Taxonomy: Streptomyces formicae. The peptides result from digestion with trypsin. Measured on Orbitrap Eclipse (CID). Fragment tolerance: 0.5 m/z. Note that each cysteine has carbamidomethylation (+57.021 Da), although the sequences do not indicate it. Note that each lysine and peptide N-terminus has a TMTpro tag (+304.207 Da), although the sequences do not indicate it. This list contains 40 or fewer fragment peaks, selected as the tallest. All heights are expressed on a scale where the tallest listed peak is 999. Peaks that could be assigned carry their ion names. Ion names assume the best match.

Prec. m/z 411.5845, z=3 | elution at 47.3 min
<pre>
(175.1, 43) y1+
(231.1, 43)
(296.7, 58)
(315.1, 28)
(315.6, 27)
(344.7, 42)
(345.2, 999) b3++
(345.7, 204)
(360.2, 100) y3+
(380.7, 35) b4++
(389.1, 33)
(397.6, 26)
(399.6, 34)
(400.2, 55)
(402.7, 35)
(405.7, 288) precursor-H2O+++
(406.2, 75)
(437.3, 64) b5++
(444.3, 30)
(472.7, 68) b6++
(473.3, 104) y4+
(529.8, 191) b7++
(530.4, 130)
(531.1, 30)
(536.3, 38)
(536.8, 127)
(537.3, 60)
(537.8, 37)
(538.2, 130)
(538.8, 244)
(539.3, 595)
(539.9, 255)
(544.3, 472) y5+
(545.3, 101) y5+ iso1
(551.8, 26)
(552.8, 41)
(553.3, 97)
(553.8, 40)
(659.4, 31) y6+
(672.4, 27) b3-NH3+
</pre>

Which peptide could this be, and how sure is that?
RIDALANR - 0.95

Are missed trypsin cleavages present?
1, located after R1.